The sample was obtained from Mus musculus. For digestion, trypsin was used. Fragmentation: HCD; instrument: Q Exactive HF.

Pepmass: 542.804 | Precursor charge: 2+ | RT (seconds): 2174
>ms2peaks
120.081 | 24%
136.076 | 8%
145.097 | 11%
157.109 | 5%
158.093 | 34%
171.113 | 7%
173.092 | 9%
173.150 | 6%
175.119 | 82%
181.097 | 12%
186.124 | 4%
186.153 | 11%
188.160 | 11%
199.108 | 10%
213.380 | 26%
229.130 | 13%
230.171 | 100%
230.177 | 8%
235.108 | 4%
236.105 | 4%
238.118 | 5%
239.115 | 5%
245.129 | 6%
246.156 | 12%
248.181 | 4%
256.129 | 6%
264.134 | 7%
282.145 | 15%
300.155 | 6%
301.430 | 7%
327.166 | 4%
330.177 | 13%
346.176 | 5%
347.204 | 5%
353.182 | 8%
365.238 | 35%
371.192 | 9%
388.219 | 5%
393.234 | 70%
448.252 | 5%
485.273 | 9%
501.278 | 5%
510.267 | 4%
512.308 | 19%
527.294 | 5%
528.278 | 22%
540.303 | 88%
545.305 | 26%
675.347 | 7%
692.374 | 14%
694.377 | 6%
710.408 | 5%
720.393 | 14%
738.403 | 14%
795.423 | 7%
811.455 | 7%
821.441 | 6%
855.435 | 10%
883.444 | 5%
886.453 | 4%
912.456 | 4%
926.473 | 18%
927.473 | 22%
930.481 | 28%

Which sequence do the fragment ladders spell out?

Since the precursor at m/z 542.804 has charge 2+, its neutral mass is 1083.593 Da.

y series (read from the C-terminus; start 19.018, water plus a proton):
y1 175.119: +156.101 = R
y2 246.156: +71.037 = A
y3 347.204: +101.048 = T
y4 448.252: +101.048 = T
y5 545.305: +97.053 = P
y6 692.374: +147.069 = F
MH+ exceeds the last y ion by 392.23, corresponding to Y with the terminal +229.16

The b ladder begins at 1.007 (a proton) and is read from the N-terminus:
b1 393.234: +392.227 = Y with the terminal +229.16
b2 540.303: +147.069 = F
b4 738.403: +198.100 = a gap, perhaps P + T
What remains between the final b ion and the whole peptide (MH+, less water)? 328.19 = an unassigned stretch

So the match is (tmt)-YFPTTAR, and its mass works out to 1083.592 Da.

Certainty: very high
Ions assigned: y1 175.119 | y2 246.156 | y3 347.204 | y4 448.252 | y5 545.305 | y6 692.374 | b1 393.234 | b2 540.303 | b4 738.403 | y1-H2O 157.109 | y1-NH3 158.093 | y2-NH3 229.130 | y3-NH3 330.177 | y5-H2O 527.294 | y5-NH3 528.278 | y6-NH3 675.347 | b4-H2O 720.393 | b5-H2O 821.441 | a1 365.238 | a2 512.308 | a4 710.408 | TA-CO internal 145.097 | PT-CO internal 171.113 | TA internal 173.092 | PT-H2O internal 181.097 | PT internal 199.108 | FP internal 245.129 | PTT-H2O internal 282.145 | PTT internal 300.155 | FPT internal 346.176 | PTTA internal 371.192 | Imm-F 120.081 | Imm-Y 136.076 | whole tag 230.171